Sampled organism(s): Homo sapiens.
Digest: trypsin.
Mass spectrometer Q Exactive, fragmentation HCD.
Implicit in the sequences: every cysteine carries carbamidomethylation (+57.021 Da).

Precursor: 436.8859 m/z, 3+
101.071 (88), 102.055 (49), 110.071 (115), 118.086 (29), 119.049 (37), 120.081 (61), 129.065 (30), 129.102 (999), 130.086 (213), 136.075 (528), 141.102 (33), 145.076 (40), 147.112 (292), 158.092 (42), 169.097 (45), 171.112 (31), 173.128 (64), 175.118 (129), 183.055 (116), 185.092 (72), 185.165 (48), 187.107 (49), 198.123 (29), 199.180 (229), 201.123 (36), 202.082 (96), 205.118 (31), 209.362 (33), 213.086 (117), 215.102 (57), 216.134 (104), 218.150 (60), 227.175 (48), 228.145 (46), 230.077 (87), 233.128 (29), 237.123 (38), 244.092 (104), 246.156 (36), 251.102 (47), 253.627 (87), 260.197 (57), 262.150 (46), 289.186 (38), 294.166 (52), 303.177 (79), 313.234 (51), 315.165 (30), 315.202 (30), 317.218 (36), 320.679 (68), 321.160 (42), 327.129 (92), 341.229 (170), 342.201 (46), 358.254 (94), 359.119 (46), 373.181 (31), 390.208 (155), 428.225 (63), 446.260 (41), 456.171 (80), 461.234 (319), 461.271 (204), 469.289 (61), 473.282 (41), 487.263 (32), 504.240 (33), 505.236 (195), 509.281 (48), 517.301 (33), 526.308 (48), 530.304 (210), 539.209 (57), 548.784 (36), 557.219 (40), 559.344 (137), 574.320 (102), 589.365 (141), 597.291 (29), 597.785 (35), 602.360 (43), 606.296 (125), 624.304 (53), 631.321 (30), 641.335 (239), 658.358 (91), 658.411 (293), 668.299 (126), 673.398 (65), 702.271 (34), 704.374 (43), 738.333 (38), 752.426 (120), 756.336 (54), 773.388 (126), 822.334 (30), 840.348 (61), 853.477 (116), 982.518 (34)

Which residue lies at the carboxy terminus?
The residue is lysine (K).

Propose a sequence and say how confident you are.
PDNETYKSNLK [0.99]

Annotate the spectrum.
147.112 [y1], 260.197 [y2], 461.271 [y4], 589.365 [y5], 752.426 [y6], 853.477 [y7], 982.518 [y8], 548.784 [y9++], 606.296 [y10++], 213.086 [b2], 327.129 [b3], 456.171 [b4], 557.219 [b5], 129.102 [y1-H2O], 130.086 [y1-NH3], 597.291 [y10-H2O++], 597.785 [y10-NH3++], 539.209 [b5-H2O], 702.271 [b6-H2O], 185.092 [a2], 315.165 [internal SNL], 359.119 [internal DNE], 102.055 [imm E], 136.075 [imm Y]

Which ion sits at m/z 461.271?
It is y4 at m/z 461.271: the last 4 residues (SNLK), charge 1+.

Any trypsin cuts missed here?
The sequence shows 1: after K7.

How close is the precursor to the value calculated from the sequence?
Theory gives m/z 436.8859; the error is then +0.1 ppm.